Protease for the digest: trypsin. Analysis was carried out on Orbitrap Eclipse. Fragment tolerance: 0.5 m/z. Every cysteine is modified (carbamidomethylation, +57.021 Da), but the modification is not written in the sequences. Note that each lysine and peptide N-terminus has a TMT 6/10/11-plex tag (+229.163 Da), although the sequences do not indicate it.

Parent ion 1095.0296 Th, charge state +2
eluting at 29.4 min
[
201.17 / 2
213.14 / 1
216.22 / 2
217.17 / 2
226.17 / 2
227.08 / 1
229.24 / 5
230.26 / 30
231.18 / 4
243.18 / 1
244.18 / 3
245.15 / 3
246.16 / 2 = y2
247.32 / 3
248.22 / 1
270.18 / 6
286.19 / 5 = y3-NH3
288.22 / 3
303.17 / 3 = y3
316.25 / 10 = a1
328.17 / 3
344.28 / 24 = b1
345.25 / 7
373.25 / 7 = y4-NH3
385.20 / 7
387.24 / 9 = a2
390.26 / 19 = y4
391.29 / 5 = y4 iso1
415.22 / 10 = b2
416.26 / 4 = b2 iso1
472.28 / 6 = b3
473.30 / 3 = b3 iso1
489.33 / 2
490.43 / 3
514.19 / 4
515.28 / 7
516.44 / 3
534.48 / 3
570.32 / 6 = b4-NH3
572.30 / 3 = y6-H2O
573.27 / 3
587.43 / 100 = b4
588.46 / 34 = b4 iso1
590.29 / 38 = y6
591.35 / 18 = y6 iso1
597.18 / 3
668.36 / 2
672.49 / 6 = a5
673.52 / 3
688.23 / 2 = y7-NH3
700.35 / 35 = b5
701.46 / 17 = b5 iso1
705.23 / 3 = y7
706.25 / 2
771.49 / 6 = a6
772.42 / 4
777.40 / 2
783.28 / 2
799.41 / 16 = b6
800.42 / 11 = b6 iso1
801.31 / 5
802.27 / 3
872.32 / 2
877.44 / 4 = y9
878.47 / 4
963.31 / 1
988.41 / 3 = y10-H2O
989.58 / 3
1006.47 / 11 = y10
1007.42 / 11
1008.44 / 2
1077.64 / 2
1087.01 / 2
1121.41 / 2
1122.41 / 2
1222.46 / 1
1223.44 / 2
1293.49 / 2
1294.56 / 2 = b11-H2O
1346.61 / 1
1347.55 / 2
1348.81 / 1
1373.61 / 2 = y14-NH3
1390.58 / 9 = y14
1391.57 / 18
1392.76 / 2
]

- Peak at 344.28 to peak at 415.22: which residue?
  Here the gap is 70.94, a match for alanine (A) with its residue mass of 71.04.

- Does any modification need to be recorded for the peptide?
  None to report.

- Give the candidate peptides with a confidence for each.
  NAGDLVPATDETADAESGAR, probability 99%

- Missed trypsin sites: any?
  None.